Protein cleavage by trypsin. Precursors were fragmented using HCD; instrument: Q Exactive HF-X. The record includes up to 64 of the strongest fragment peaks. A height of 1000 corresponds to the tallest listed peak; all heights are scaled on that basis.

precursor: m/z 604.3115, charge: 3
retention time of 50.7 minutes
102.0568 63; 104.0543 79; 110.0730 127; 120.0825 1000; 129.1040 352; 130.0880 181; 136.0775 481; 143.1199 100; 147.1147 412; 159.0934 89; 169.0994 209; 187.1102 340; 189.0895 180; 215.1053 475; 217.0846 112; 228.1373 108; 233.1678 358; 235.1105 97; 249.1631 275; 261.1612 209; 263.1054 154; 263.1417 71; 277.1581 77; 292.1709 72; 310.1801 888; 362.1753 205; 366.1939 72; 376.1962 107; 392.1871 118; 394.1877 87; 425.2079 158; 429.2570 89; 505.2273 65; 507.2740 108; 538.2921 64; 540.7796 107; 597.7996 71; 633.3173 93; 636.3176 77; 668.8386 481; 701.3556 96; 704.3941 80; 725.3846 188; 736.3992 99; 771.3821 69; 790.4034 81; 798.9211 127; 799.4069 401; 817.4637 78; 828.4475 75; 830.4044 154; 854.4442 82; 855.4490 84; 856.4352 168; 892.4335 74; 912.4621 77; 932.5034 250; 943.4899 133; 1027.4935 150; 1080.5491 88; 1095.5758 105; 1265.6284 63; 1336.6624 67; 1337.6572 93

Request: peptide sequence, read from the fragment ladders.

A neutral mass of 1809.913 Da follows from the precursor at m/z 604.3115 with charge 3+.

y ladder from the C-terminus, baseline water + proton = 19.018:
y1 147.1147: +128.0969 = K
y2 310.1801: +163.0654 = Y
y3 425.2079: +115.0278 = D
y4 538.2921: +113.0842 = L/I
y5 701.3556: +163.0635 = Y
y6 830.4044: +129.0488 = E
y7 943.4899: +113.0855 = L/I
y8 1080.5491: +137.0592 = H
y10 1265.6284: +185.0793 = a gap (could be A + N, or G + Q, in either order)
y11 1336.6624: +71.0340 = A
Taking the last y ion from MH+ leaves 474.26 = an unassigned stretch

Reading from the N-terminal end, the b series starts at a proton (1.007):
b2 215.1053: +214.0980 = a gap (could be D + V, in either order)
b3 362.1753: +147.0700 = F

Across the two ladders, b 362.1753 to the complement of y 1336.6624: 113.09 = L/I

Reading, N- to C-terminus: {214.0980}FLA{185.0793}HLEYLDYK (unresolved stretches are given as masses). Any L could be I.

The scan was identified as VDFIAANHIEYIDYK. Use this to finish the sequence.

214.0980 = VD (calculated 214.095)
185.0793 = AN (calculated 185.080)
Whole peptide: calculated 1809.894 Da, measured 1809.913.

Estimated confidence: confident, 99%
Matched peaks: 102.06 (imm(E)), 110.07 (imm(H)), 120.08 (imm(F)), 129.10 (y1-H2O), 130.09 (y1-NH3), 136.08 (imm(Y)), 147.11 (y1), 187.11 (a2), 215.11 (b2), 233.17 (int FI-CO), 235.11 (int DF-CO), 249.16 (int YI-CO), 261.16 (int FI), 263.11 (int DF), 277.16 (int YI), 292.17 (y2-H2O), 310.18 (y2), 362.18 (b3), 392.19 (int YID), 394.19 (int AANH), 425.21 (y3), 538.29 (y4), 540.78 (y8 2+), 597.80 (y9 2+), 633.32 (y10 2+), 668.84 (y11 2+), 701.36 (y5), 725.38 (y12 2+), 790.40 (y13-NH3 2+), 798.92 (y13 2+), 830.40 (y6), 856.44 (y14 2+), 943.49 (y7), 1080.55 (y8), 1265.63 (y10), 1336.66 (y11), 1337.66 (y11 isotope)